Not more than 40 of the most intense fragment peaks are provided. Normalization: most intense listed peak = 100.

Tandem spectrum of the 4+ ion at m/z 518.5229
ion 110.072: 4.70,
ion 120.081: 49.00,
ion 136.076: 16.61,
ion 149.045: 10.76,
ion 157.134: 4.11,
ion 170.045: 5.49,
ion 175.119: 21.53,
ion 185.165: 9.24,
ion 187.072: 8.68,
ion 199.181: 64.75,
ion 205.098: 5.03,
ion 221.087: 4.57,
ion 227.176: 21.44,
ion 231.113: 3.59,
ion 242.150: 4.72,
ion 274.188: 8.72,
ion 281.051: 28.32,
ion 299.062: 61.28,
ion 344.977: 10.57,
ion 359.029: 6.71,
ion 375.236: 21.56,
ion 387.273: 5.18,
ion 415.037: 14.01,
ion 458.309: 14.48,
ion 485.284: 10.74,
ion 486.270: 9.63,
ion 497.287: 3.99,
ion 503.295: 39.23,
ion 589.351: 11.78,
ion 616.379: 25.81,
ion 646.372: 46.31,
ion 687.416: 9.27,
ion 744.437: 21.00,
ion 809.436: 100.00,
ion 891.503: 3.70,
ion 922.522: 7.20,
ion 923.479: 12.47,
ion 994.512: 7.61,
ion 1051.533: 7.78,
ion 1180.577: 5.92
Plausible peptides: {"VLFHPNSGAAGEFGALQTVR": "99%"}
Modifications: none | Share of listed intensity explained: 38% | Source protein: Arylsulfatase G (ARSG, Q96EG1) | Organism: Homo sapiens | Measured neutral mass: 2070.062 Da | Order not shown by the fragments: V1-H4, P5-A9
Annotation:
120.08	Imm-F
503.30	y4
616.38	y5
375.24	y3
175.12	y1
744.44	y7
923.48	b9
485.28	y4-H2O
486.27	y4-NH3
687.42	y6
185.17	a2
274.19	y2
1051.53	b11
994.51	b10
1180.58	b12
242.15	GAL internal
110.07	Imm-H
497.29	b4
891.50	y8

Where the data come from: Species sampled: Homo sapiens. Digestion protease: trypsin. Method used for fragmentation: HCD.